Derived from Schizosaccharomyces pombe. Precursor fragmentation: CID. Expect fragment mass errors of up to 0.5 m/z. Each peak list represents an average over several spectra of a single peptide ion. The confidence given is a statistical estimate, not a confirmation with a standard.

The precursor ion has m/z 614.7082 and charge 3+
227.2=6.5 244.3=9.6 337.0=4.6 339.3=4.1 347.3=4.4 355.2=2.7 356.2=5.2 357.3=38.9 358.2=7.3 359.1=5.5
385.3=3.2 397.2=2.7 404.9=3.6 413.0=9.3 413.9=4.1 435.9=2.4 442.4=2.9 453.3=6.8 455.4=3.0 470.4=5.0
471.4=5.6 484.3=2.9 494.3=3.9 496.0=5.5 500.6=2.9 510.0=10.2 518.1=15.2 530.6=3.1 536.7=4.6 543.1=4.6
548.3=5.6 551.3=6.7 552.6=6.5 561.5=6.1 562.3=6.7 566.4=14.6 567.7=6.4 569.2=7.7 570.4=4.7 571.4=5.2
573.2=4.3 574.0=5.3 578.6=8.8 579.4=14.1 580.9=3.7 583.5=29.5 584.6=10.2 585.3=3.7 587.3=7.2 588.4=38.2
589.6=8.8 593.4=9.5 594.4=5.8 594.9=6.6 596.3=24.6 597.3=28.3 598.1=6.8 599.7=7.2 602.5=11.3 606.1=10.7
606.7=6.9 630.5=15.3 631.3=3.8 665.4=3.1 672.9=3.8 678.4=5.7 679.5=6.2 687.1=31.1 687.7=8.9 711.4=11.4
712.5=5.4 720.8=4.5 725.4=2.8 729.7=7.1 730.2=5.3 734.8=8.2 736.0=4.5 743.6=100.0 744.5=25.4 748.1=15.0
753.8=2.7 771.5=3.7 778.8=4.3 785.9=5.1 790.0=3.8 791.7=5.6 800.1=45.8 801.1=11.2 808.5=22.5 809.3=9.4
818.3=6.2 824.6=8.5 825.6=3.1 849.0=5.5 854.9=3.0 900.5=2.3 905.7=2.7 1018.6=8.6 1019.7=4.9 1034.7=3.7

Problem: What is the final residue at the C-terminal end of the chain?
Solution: It is lysine (K).

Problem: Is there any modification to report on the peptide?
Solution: None.

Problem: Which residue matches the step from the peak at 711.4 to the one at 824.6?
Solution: Gap of 113.2 observed, consistent with residue mass 113.1 for leucine or isoleucine (L/I).

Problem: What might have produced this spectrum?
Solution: LIESHVEPILQILLPK - 99%

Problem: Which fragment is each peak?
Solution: 244.3 -> y2, 357.3 -> y3, 358.2 -> y3 isotope, 413.0 -> y7 2+, 470.4 -> y4, 510.0 -> b9 2+, 518.1 -> y9 2+, 566.4 -> b10 2+, 583.5 -> y5, 584.6 -> y5 isotope, 630.5 -> b11 2+, 679.5 -> b6, 687.1 -> b12 2+, 711.4 -> y6, 712.5 -> y6 isotope, 743.6 -> b13 2+, 800.1 -> b14 2+, 808.5 -> b7 or y14 2+, 824.6 -> y7, 825.6 -> y7 isotope, 1018.6 -> b9, 1019.7 -> b9 isotope, 1034.7 -> y9

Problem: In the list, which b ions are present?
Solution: b6, b9, b10, b11, b12, b13 and b14.

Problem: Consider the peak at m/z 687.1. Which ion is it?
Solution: The peak at m/z 687.1 comes from b12 2+, that is, the first 12 residues (LIESHVEPILQI), charge 2+.

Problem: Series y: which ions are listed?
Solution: y2, y3, y4, y5, y6, y7 and y9.

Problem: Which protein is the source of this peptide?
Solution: Serine/threonine-protein kinase tor2 (tor2, Q9Y7K2), residues 639 to 654.